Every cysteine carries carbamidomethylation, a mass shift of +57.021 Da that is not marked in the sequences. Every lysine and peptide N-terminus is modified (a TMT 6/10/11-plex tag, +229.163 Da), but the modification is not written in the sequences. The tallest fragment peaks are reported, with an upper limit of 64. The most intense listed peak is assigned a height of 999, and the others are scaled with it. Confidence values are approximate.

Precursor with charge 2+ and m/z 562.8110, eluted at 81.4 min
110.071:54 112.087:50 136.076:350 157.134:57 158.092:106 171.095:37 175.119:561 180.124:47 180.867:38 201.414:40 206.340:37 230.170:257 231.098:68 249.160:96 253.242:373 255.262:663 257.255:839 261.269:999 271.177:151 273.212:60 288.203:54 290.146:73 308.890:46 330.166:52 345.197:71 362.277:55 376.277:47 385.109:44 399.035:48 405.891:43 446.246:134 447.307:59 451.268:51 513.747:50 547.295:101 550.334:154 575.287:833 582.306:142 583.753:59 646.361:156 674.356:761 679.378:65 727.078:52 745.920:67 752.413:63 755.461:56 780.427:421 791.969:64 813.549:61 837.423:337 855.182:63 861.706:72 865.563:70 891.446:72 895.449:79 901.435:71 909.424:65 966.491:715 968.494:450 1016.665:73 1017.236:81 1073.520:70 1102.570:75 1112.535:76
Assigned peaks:
mz,ion
175.119,y(1) +R
288.203,y(2) +L
451.268,y(3) +Y
550.334,y(4) +V
679.378,y(5) +E
780.427,y(6) +T
345.197,b(1) +D
446.246,b(2) +T
575.287,b(3) +E
674.356,b(4) +V
837.423,b(5) +Y
158.092,y(1)-NH3
271.177,y(2)-NH3
547.295,a(3)
646.361,a(4)
330.166,internal TEV
112.087,imm R-NH3
136.076,imm Y
230.170,whole tag
Call: DTEVYLR [99%]
Precursor error: -0.2 ppm
Bond coverage: 6 of 6
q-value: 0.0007
Protein: Putative C1q domain containing protein MgC1q64 (MgC1q64, F0V4A1)
Protein positions: 189-195
Taxon: Mytilus galloprovincialis
Neutral mass: 1123.607 Da
Residues whose order the peaks leave open: none

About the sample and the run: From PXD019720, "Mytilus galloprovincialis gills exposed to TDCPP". The sample is from Mytilus galloprovincialis. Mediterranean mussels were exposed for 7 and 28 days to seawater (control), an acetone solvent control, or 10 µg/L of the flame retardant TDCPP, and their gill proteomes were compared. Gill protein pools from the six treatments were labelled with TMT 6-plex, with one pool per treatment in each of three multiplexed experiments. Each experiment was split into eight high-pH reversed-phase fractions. Experimental condition: run type: fraction series; material: gills; mixed conditions: control, solvent control (acetone) and TDCPP 10 µg/L at 7 and 28 days; extract: high pH reversed-phase peptide fraction; fraction: fraction 1. Cleaved with trypsin. Instrument | LTQ Orbitrap Elite.